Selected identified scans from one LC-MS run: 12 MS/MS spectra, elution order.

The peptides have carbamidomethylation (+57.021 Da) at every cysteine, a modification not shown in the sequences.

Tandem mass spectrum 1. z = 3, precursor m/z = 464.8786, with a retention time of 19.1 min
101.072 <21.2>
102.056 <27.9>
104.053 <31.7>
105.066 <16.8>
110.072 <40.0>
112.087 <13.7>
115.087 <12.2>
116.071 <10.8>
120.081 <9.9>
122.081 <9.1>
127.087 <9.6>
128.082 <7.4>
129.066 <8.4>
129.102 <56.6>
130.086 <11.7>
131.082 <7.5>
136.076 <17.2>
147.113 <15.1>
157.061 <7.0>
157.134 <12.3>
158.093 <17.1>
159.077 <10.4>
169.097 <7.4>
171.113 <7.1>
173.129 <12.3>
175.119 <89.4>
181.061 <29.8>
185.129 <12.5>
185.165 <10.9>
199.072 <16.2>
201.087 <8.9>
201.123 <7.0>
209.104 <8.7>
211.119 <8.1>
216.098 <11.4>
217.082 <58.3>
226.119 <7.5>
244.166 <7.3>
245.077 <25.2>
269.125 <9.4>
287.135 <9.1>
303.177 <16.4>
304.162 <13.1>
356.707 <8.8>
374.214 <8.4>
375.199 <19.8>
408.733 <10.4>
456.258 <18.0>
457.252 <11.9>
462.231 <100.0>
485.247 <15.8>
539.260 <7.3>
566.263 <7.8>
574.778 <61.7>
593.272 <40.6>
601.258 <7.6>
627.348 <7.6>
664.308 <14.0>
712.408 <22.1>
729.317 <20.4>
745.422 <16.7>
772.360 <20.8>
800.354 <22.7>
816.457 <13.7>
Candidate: DEAREQAMSAER
Confidence: secure
Molecular formula: C53H89N19O23S
What each peak is: 462.231 (y4), 175.119 (y1), 574.778 (y10(2+)), 217.082 (a2), 593.272 (y5), 104.053 (imm. M), 102.056 (imm. E), 245.077 (b2), 800.354 (b7), 101.072 (imm. Q), 772.360 (a7), 729.317 (b6), 375.199 (y3), 158.093 (y1-17), 485.247 (int AREQ), 664.308 (y6), 112.087 (imm. R-17), 304.162 (y2), 159.077 (int SA), 287.135 (y2-17), 201.087 (int EA), 566.263 (y10-17(2+)), 601.258 (b5), 131.082 (int SA-28), 539.260 (y9(2+))

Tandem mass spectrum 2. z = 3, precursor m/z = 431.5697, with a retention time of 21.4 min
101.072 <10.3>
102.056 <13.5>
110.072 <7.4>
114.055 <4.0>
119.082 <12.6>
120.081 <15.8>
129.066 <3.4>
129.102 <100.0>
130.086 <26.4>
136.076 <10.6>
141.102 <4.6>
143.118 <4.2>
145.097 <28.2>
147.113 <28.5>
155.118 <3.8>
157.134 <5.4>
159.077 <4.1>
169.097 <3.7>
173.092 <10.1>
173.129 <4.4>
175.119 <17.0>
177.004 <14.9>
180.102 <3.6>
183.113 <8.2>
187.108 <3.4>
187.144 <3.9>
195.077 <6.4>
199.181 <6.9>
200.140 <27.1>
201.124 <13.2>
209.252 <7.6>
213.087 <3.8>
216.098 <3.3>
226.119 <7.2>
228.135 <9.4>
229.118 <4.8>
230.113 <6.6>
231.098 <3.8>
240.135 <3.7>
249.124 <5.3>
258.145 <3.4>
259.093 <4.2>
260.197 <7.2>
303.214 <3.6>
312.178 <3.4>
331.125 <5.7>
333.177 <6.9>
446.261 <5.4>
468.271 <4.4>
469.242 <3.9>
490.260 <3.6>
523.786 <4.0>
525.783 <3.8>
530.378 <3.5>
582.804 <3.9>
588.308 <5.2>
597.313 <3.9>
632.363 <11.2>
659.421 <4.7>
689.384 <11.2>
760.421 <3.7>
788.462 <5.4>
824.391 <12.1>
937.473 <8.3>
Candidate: KNLINDRYEK
Confidence: secure
Molecular formula: C56H93N17O18
What each peak is: 129.102 (y1-18), 147.113 (y1), 130.086 (y1-17), 102.056 (imm. E), 824.391 (y6), 136.076 (imm. Y), 937.473 (y7), 226.119 (b2-17), 469.242 (y7(2+)), 582.804 (y9(2+)), 525.783 (y8(2+)), 258.145 (y2-18)
Another precursor seems to contribute: TQSVLGEK [z=2] - 230.113 (b2), 333.177 (y3), 446.261 (y4), 632.363 (y6), 760.421 (y7)

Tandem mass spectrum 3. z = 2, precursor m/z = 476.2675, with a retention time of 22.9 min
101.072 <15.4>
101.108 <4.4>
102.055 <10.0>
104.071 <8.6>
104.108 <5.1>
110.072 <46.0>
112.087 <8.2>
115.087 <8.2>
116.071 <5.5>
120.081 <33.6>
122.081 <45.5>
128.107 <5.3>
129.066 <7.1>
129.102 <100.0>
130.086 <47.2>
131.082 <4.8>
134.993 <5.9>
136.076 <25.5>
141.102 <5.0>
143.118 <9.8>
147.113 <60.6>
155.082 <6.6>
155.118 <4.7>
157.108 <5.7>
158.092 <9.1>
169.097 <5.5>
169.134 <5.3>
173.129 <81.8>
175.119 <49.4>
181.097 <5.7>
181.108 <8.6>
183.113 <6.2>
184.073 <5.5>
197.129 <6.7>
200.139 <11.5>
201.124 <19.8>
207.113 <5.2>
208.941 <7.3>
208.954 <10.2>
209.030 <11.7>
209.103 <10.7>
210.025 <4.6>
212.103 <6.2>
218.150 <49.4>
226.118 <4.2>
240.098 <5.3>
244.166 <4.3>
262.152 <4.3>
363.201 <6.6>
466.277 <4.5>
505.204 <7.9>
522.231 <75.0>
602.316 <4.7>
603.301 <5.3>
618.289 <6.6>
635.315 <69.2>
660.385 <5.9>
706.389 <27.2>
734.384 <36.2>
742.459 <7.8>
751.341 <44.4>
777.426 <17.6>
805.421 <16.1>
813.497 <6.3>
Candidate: RYSDLVAK
Confidence: secure
Molecular formula: C42H70N12O13
What each peak is: 129.102 (y1-18), 522.231 (b4), 635.315 (b5), 147.113 (y1), 218.150 (y2), 130.086 (y1-17), 734.384 (b6), 706.389 (a6), 136.076 (imm. Y), 201.124 (y2-17), 777.426 (a7), 805.421 (b7), 200.139 (y2-18), 112.087 (imm. R-17), 505.204 (b4-17), 618.289 (b5-17), 101.108 (imm. K)

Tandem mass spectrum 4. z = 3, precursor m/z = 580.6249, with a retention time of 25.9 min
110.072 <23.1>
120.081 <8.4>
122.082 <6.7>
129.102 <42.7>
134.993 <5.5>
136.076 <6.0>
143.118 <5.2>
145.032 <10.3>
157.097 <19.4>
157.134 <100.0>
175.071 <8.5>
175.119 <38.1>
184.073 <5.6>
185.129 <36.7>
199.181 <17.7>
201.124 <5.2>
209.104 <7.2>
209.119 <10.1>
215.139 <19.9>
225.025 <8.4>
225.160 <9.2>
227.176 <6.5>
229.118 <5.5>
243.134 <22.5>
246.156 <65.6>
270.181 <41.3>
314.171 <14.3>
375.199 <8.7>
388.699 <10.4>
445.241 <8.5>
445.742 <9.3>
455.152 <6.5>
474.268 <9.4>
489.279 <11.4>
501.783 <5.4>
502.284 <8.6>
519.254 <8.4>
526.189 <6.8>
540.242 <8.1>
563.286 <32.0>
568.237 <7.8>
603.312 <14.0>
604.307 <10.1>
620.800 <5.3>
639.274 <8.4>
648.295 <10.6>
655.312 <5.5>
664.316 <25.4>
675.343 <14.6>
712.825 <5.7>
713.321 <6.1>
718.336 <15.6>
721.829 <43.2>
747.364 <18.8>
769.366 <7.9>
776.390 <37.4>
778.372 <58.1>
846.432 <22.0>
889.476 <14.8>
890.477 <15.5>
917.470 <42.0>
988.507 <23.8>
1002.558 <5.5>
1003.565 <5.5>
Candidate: ALLDSDHAAKDEVAER
Confidence: secure
Molecular formula: C72H118N22O28 | Species: Macrostomum lignano
What each peak is: 157.134 (a2), 778.372 (y14(2+)), 721.829 (y13(2+)), 917.470 (y8), 175.119 (y1), 185.129 (b2), 563.286 (y10(2+)), 664.316 (y12(2+)), 988.507 (y9), 110.072 (imm. H), 846.432 (y7), 199.181 (int LL-28), 718.336 (y6), 603.312 (y5), 474.268 (y4), 375.199 (y3), 519.254 (y14(3+)), 769.366 (y14-18(2+)), 209.104 (int HA), 455.152 (int DSDH), 227.176 (int LL), 713.321 (y13-17(2+)), 712.825 (y13-18(2+)), 655.312 (y12-18(2+)), 229.118 (int LD), 620.800 (y11(2+)), 201.124 (int LD-28)
Another precursor seems to contribute: GVLLTADKDAR [z=2] - 157.097 (b2), 246.156 (y2), 270.181 (b3), 489.279 (y4), 604.307 (y5), 675.343 (y6), 776.390 (y7), 889.476 (y8), 1002.558 (y9)

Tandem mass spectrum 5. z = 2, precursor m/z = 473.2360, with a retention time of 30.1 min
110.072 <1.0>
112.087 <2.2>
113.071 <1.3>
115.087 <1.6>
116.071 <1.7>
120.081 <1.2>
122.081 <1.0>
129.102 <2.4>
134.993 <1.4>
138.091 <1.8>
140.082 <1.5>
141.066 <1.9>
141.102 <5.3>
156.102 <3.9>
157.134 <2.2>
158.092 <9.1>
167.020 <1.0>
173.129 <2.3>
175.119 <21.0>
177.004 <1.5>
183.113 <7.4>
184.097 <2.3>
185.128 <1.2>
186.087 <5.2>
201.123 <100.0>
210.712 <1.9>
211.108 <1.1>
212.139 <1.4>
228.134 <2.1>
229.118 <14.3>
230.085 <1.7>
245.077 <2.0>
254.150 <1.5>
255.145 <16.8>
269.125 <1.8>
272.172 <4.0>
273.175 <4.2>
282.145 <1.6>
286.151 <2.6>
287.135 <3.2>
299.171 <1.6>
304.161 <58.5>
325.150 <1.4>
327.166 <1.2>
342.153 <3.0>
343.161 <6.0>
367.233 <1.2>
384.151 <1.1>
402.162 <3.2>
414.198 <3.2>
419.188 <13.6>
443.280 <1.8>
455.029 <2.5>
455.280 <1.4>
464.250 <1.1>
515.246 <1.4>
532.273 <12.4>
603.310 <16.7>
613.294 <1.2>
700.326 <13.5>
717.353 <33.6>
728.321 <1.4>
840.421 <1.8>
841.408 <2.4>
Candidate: DLNALDER
Confidence: secure
Molecular formula: C38H64N12O16
What each peak is: 201.123 (a2), 304.161 (y2), 717.353 (y6), 175.119 (y1), 603.310 (y5), 229.118 (b2), 419.188 (y3), 700.326 (y6-17), 532.273 (y4), 158.092 (y1-17), 343.161 (b3), 186.087 (int NA), 287.135 (y2-17), 414.198 (b4), 402.162 (y3-17), 286.151 (y2-18), 112.087 (imm. R-17), 157.134 (int AL-28), 228.134 (int LN), 245.077 (int DE), 299.171 (int LNA), 515.246 (y4-17), 325.150 (b3-18), 185.128 (int AL), 211.108 (b2-18)

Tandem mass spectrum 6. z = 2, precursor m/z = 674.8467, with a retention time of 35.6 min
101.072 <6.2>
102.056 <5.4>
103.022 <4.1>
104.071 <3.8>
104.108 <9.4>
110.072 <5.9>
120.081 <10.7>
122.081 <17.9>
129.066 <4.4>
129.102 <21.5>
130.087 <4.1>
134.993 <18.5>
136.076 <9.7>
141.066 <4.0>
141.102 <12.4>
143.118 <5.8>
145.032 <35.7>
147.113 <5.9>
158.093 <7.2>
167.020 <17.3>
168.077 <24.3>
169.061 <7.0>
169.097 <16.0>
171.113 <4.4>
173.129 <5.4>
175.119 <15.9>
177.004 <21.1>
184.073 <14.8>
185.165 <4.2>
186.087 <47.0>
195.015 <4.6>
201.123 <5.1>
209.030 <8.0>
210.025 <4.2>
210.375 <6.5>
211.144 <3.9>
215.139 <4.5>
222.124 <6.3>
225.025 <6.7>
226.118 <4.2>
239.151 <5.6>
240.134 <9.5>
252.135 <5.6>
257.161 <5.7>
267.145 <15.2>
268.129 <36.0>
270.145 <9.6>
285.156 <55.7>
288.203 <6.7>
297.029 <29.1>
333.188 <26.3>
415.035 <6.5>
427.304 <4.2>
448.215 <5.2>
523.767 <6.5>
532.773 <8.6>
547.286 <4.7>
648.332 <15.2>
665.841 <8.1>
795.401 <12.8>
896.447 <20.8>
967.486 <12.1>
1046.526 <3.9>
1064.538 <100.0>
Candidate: QGVPATFTVDASR
Confidence: secure
Molecular formula: C58H93N17O20
What each peak is: 1064.538 (y10), 285.156 (b3), 186.087 (b2), 268.129 (b3-17), 333.188 (y3), 168.077 (b2-18), 896.447 (y8), 169.097 (int PA), 175.119 (y1), 648.332 (y6), 267.145 (b3-18), 795.401 (y7), 141.102 (int PA-28), 967.486 (y9), 120.081 (imm. F), 270.145 (int PAT), 532.773 (y10(2+)), 665.841 (precursor-18(2+)), 158.093 (a2), 169.061 (b2-17), 523.767 (y10-18(2+)), 101.072 (a1), 257.161 (a3), 252.135 (int PAT-18), 173.129 (int TV-28), 448.215 (y4), 201.123 (int TV), 547.286 (y5), 1046.526 (y10-18)

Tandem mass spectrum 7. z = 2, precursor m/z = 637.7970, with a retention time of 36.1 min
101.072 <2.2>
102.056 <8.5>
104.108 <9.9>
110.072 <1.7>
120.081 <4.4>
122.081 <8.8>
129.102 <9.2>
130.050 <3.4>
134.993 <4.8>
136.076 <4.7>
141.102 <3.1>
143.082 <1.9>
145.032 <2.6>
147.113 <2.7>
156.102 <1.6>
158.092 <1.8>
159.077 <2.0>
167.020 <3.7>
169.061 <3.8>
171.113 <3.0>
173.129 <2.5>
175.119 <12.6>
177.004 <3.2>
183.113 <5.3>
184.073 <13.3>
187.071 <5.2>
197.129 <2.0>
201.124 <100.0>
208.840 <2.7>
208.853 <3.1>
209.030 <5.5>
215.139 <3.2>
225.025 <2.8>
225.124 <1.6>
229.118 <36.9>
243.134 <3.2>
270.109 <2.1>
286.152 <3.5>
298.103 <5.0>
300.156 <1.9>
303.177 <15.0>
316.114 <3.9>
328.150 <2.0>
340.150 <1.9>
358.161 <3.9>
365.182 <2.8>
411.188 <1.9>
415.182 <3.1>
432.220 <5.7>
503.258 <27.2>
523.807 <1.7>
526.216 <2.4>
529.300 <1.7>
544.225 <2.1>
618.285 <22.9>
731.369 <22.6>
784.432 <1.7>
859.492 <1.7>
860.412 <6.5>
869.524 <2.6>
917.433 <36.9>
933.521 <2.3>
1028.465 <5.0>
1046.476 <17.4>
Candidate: DLEGELDAEQR
Confidence: secure
Molecular formula: C51H83N15O23
What each peak is: 201.124 (a2), 229.118 (b2), 917.433 (y8), 503.258 (y4), 618.285 (y5), 731.369 (y6), 1046.476 (y9), 303.177 (y2), 175.119 (y1), 102.056 (imm. E), 860.412 (y7), 432.220 (y3), 187.071 (int EG), 1028.465 (y9-18), 298.103 (int EGE-18), 358.161 (b3), 316.114 (int EGE), 169.061 (int EG-18), 286.152 (y2-17), 215.139 (int LE-28), 243.134 (int LE), 415.182 (b4), 526.216 (b5-18), 101.072 (imm. Q), 544.225 (b5), 159.077 (int EG-28), 300.156 (int LEG), 340.150 (b3-18), 158.092 (y1-17), 225.124 (int LE-18)

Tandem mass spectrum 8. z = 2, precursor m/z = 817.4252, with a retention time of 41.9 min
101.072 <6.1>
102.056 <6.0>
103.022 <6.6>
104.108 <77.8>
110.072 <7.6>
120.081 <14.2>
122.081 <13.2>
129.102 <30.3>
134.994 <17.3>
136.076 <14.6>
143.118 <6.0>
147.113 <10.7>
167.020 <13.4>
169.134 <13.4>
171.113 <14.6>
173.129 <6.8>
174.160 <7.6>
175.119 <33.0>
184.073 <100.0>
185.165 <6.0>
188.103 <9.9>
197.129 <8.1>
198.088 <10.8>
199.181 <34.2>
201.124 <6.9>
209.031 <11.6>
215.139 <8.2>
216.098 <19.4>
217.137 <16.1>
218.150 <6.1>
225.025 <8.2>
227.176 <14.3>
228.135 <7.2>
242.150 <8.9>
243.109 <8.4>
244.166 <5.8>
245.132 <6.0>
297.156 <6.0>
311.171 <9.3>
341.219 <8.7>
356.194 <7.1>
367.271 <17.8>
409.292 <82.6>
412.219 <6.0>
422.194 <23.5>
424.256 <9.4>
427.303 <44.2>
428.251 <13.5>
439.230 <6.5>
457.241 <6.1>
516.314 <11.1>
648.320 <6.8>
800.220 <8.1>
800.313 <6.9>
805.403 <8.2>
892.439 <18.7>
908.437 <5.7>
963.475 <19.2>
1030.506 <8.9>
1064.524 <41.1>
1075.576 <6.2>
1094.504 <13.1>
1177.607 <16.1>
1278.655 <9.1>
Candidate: IGANTLTASSSDLLDR
Confidence: secure
Molecular formula: C67H116N20O27 | Species: Macrostomum lignano
What each peak is: 1064.524 (y10), 175.119 (y1), 963.475 (y9), 892.439 (y8), 1177.607 (y11), 171.113 (b2), 516.314 (y4), 1278.655 (y12), 242.150 (b3), 243.109 (int GAN), 805.403 (y7), 356.194 (b4), 439.230 (b5-18), 457.241 (b5), 143.118 (a2)

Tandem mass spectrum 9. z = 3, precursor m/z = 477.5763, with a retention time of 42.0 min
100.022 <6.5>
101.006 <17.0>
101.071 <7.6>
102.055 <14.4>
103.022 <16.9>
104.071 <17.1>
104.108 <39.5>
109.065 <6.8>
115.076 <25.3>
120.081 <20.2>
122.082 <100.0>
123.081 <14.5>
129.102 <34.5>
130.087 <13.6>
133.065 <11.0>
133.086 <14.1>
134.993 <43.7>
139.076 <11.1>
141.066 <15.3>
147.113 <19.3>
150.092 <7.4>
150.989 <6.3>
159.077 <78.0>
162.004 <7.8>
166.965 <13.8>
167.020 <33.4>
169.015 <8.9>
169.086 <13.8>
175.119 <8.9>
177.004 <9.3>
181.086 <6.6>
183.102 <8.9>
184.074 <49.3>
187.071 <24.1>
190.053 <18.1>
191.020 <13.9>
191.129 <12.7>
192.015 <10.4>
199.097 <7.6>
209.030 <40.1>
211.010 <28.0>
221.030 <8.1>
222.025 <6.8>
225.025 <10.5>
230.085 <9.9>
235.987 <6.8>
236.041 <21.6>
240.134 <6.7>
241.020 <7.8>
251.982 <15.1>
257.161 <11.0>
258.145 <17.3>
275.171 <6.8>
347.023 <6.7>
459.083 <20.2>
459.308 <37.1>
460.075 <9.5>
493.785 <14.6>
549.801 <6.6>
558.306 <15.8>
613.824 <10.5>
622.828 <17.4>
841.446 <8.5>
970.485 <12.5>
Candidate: DAEEALRELEQK
Confidence: probable
Molecular formula: C59H99N17O24
What each peak is: 159.077 (a2), 129.102 (y1-18), 187.071 (b2), 147.113 (y1), 622.828 (y10(2+)), 258.145 (y2-17), 558.306 (y9(2+)), 493.785 (y8(2+)), 102.055 (imm. E), 130.087 (y1-17), 257.161 (y2-18), 613.824 (y10-18(2+)), 101.071 (imm. Q), 275.171 (y2)

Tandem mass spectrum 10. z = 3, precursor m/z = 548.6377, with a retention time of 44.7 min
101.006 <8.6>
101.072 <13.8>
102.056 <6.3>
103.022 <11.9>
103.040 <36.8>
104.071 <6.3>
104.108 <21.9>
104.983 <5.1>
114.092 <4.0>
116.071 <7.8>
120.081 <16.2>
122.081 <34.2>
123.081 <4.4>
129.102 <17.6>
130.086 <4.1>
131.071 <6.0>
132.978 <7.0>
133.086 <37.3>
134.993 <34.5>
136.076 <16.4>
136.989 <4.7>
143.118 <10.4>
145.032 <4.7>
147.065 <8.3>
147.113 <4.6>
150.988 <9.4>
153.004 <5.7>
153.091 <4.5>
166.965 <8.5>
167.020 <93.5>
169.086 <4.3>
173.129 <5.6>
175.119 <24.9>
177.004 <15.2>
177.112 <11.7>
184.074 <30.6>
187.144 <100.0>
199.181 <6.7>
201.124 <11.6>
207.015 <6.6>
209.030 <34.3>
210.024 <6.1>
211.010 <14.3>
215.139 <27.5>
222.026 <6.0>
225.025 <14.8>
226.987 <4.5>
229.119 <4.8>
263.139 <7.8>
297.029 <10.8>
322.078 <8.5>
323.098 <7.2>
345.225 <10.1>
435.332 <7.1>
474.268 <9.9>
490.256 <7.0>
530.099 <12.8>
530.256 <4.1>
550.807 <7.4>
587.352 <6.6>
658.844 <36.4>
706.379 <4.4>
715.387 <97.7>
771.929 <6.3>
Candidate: TLLSERDELLEVAR
Confidence: secure
Molecular formula: C70H122N20O25
What each peak is: 187.144 (a2), 715.387 (y12(2+)), 658.844 (y11(2+)), 215.139 (b2), 175.119 (y1), 345.225 (y3), 474.268 (y4), 550.807 (y9(2+)), 587.352 (y5), 771.929 (y13(2+)), 102.056 (imm. E), 706.379 (y12-18(2+))

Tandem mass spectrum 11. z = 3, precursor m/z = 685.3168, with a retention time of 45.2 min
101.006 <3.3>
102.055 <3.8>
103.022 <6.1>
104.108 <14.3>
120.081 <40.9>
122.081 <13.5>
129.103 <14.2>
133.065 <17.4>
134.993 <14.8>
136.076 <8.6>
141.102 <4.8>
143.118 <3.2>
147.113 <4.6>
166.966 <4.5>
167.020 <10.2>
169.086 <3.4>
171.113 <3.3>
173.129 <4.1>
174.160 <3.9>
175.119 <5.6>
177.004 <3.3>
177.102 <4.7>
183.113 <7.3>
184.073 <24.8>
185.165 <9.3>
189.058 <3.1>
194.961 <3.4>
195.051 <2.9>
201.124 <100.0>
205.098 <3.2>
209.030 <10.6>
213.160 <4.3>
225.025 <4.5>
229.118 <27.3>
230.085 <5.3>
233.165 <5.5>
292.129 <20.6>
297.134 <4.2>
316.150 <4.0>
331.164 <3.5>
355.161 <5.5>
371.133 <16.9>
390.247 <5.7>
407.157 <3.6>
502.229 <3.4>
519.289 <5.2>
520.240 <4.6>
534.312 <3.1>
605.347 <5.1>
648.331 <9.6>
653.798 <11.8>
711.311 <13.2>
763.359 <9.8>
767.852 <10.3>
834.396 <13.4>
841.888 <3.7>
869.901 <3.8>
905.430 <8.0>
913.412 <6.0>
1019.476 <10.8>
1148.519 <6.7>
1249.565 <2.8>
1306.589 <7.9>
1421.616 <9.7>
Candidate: DLSGFIDGTENAADEESRK
Confidence: secure
Molecular formula: C84H132N24O36
What each peak is: 201.124 (a2), 120.081 (imm. F), 229.118 (b2), 292.129 (int SGF), 129.103 (y1-18), 834.396 (y7), 711.311 (y13(2+)), 653.798 (y12(2+)), 1019.476 (y9), 767.852 (y14(2+)), 763.359 (y6), 1421.616 (y13), 648.331 (y5), 905.430 (y8), 1306.589 (y12), 1148.519 (y10), 913.412 (y17(2+)), 390.247 (y3), 355.161 (b4-18), 519.289 (y4), 177.102 (int GF-28), 520.240 (b5), 147.113 (y1), 316.150 (b3), 102.055 (imm. E), 869.901 (y16(2+)), 502.229 (b5-18), 205.098 (int GF), 1249.565 (y11)

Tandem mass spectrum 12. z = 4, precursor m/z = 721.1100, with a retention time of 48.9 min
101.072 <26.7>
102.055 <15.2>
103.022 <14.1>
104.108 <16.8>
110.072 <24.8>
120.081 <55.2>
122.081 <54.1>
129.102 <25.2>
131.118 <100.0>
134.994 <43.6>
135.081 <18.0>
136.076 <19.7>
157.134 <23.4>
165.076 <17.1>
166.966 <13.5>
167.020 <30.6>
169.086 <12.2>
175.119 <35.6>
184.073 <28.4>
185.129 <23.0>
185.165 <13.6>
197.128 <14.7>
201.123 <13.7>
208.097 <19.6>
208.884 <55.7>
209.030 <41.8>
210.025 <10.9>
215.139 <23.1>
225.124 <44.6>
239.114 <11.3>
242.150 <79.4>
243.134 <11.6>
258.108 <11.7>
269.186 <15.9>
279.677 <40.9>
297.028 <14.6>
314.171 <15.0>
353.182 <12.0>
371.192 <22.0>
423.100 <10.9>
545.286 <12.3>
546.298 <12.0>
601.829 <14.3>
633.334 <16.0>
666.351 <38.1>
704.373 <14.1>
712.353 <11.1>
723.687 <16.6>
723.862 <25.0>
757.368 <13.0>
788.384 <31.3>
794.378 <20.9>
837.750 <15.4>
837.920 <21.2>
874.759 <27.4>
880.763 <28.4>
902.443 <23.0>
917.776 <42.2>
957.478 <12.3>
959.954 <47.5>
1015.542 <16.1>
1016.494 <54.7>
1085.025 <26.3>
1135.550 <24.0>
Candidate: LQELQTHLDEVEDELTVSEDNRLR
Confidence: secure
Molecular formula: C120H197N35O47
What each peak is: 242.150 (b2), 1016.494 (y17(2+)), 959.954 (y16(2+)), 225.124 (b2-17), 279.677 (y4(2+)), 666.351 (y11(2+)), 175.119 (y1), 788.384 (y13(2+)), 880.763 (y22(3+)), 101.072 (imm. Q), 1085.025 (y18(2+)), 723.862 (y12(2+)), 110.072 (imm. H), 1135.550 (y19(2+)), 902.443 (y15(2+)), 371.192 (b3), 837.920 (y14(2+)), 723.687 (y18(3+)), 837.750 (y21(3+)), 102.055 (imm. E), 601.829 (y10(2+)), 757.368 (y19(3+)), 545.286 (y9(2+)), 353.182 (b3-18)

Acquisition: The biological material was derived from Macrostomum lignano. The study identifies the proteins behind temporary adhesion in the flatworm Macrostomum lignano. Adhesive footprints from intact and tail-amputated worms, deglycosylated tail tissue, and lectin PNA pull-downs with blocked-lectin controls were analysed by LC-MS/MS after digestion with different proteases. Conditions of this sample: strain: DV1. The proteins underwent trypsin digestion. Spectra were recorded on Q Exactive using HCD fragmentation.